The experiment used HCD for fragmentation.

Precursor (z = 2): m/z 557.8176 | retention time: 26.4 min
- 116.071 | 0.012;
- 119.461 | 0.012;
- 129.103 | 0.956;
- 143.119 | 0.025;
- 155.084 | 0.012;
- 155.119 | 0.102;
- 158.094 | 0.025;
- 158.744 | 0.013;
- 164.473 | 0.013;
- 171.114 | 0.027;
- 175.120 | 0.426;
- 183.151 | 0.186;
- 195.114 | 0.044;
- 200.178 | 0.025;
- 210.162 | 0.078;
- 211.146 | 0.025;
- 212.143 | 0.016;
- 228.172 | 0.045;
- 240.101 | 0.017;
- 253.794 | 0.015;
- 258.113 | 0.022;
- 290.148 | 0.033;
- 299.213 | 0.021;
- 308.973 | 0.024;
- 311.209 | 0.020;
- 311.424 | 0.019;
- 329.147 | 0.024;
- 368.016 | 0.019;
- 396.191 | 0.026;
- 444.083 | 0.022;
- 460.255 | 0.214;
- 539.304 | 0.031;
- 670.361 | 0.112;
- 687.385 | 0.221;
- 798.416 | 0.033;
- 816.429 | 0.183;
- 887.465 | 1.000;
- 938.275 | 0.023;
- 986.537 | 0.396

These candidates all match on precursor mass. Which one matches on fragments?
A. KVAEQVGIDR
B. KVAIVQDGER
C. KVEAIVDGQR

Candidate A. Compare the matched b and y ions: 9 for A, 6 for B and 5 for C.

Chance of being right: 99%
Fragment annotation: 143.119 VA-CO internal, 158.094 y(1)-NH3, 171.114 VA internal, 175.120 y(1), 200.178 a(2), 210.162 b(2)-H2O, 211.146 b(2)-NH3, 228.172 b(2), 290.148 y(2), 299.213 b(3), 329.147 AEQ internal, 460.255 y(4), 670.361 y(6)-NH3, 687.385 y(6), 798.416 y(7)-H2O, 816.429 y(7), 887.465 y(8), 986.537 y(9)